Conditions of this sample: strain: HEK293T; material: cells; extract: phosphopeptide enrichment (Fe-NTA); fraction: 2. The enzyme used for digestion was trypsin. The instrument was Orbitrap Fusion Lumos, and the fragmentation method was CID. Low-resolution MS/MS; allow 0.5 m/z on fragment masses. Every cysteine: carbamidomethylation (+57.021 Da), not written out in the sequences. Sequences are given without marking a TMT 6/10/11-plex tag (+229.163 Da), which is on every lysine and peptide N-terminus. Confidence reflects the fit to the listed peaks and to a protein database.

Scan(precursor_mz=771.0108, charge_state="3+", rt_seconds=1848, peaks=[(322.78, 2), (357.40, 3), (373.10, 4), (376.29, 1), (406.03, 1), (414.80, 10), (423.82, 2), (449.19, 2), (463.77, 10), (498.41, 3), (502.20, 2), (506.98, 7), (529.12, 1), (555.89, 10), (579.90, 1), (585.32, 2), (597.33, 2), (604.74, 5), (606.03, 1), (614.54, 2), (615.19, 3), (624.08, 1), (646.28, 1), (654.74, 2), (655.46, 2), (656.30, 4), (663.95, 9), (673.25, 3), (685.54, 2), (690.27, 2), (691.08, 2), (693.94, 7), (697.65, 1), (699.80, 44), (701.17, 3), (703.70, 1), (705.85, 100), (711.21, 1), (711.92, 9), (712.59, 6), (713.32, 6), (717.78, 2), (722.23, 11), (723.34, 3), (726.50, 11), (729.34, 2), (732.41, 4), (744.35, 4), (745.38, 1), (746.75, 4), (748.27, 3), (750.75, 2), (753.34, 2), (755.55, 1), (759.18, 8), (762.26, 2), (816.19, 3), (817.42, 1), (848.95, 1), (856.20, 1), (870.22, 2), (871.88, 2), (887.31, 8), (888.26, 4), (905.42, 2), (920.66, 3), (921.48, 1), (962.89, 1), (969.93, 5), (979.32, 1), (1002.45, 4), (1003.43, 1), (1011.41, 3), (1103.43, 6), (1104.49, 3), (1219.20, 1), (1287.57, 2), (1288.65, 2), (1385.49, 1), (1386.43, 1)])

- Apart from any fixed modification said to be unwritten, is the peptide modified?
  Yep: phosphorylation on S3 and phosphorylation on S5.

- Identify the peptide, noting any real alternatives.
  KGS(ph)DS(ph)DTDASNLETPR, probability 99%

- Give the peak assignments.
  [(357.40, "b3-H3PO4++"), (373.10, "y3"), (414.80, "b4-H3PO4++"), (463.77, "b4++"), (498.41, "b5-H3PO4++"), (502.20, "y4"), (555.89, "b6-H3PO4++"), (597.33, "y5-H2O"), (604.74, "b6++"), (615.19, "y5"), (663.95, "b8-H3PO4++"), (699.80, "b9-H3PO4++"), (748.27, "b9++"), (816.19, "y7"), (887.31, "y8"), (888.26, "y8 M+1"), (905.42, "b12++"), (969.93, "b13++"), (1002.45, "y9"), (1003.43, "y9 M+1"), (1103.43, "y10"), (1104.49, "y10 M+1")]